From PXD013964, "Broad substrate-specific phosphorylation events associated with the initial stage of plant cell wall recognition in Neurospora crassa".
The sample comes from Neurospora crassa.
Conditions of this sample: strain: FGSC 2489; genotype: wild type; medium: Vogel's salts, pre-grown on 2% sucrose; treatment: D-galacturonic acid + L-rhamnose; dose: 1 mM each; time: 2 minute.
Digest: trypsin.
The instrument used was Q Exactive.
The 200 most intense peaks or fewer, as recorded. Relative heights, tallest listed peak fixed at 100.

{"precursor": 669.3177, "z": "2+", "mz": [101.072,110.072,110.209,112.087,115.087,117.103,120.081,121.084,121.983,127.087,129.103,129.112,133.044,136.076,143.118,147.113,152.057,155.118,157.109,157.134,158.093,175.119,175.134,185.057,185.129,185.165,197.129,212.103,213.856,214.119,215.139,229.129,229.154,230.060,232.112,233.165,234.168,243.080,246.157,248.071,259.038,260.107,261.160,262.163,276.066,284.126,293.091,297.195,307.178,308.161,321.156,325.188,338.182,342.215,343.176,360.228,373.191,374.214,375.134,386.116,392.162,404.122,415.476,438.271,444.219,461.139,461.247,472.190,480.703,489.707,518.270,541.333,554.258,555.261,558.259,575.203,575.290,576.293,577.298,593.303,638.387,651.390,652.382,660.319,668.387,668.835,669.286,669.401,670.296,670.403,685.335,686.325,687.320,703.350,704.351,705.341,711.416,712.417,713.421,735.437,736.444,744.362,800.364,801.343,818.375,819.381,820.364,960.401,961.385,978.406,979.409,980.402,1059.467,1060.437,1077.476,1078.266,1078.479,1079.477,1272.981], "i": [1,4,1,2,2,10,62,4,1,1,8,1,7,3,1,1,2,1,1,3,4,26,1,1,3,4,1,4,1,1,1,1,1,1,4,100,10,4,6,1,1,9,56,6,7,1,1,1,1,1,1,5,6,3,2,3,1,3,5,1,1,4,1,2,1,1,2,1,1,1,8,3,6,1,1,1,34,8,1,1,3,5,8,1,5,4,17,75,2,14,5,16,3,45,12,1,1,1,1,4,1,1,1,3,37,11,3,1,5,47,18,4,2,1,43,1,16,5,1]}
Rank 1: FIVC(cam)DQGGSQAR
P(correct): 99%
Competing matches: n/a
PTMs: carbamidomethylation on C4; Elemental formula: C55H88N18O19S; Theoretical neutral mass: 1336.6194 Da; Error: +1.1 ppm; Intensity explained: 72%; Protein's organism: Neurospora crassa; Observed mass: 1336.621 Da; Order not shown by the fragments: F1-I2
Ions assigned: 101.072 immonium Q, 112.087 immonium R-NH3, 120.081 immonium F, 121.084 immonium F M+1, 129.112 immonium R, 133.044 immonium C(cam), 157.109 y1-H2O, 158.093 y1-NH3, 175.119 y1, 229.129 y2-NH3, 232.112 int(VC(cam)-CO), 233.165 a2, 234.168 a2 M+1, 246.157 y2, 248.071 int(C(cam)D-CO), 260.107 int(VC(cam)), 261.160 b2, 262.163 b2 M+1, 276.066 int(C(cam)D), 342.215 b3-H2O, 343.176 y7-H2O^2+, 360.228 b3, 373.191 int(IVC(cam)), 374.214 y3, 375.134 int(VC(cam)D), 404.122 int(C(cam)DQ), 444.219 y4-NH3, 461.247 y4, 480.703 y9-H2O^2+, 489.707 y9^2+, 518.270 y5, 558.259 y6-NH3, 575.290 y6, 576.293 y6 M+1, 577.298 y6 M+2, 685.335 y7-H2O, 686.325 y7-NH3, 703.350 y7, 704.351 y7 M+1, 800.364 y8-H2O, 801.343 y8-NH3, 818.375 y8, 819.381 y8 M+1, 820.364 b7, 960.401 y9-H2O, 961.385 y9-NH3, 978.406 y9, 979.409 y9 M+1, 1059.467 y10-H2O, 1077.476 y10, 1078.479 y10 M+1, 1079.477 y10 M+2